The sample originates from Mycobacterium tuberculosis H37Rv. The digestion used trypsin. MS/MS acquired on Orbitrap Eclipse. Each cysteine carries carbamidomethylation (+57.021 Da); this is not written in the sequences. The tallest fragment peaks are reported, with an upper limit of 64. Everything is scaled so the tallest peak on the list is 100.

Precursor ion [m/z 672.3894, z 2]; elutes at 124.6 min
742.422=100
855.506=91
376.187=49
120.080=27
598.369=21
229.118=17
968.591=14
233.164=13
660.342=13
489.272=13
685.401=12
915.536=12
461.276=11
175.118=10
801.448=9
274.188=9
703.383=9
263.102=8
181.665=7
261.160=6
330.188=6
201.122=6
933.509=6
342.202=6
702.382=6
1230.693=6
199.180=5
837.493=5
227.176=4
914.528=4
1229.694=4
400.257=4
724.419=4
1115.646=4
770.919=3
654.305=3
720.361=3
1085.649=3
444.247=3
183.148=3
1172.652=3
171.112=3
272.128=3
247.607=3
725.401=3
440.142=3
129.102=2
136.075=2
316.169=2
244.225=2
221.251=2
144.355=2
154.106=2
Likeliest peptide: IDFILGSPALAAR (confidence 99%)
Mods: none
Molecular formula: C62H102N16O17
Calculated mass: 1342.7609 Da
Matched intensity: 74%
Backbone bonds with an ion: 8 of 12
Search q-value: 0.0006
Protein: Probable exodeoxyribonuclease III protein XthA (Exonuclease III) (EXO III) (AP endonuclease VI) (xthA, P96273)
Location: 250-262
Protein's organism: Mycobacterium tuberculosis
Residues whose order the peaks leave open: P8-A12
Labelled peaks:
120.080	immonium F
171.112	LG internal
175.118	y(1)
199.180	IL-CO internal
201.122	a(2)
227.176	IL internal
229.118	b(2)
233.164	FI-CO internal
261.160	FI internal
263.102	DF internal
376.187	b(3)
461.276	a(4)
489.272	b(4)
598.369	y(6)
685.401	y(7)
725.401	y(8)-NH3
742.422	y(8)
837.493	y(9)-H2O
855.506	y(9)
968.591	y(10)
1230.693	y(12)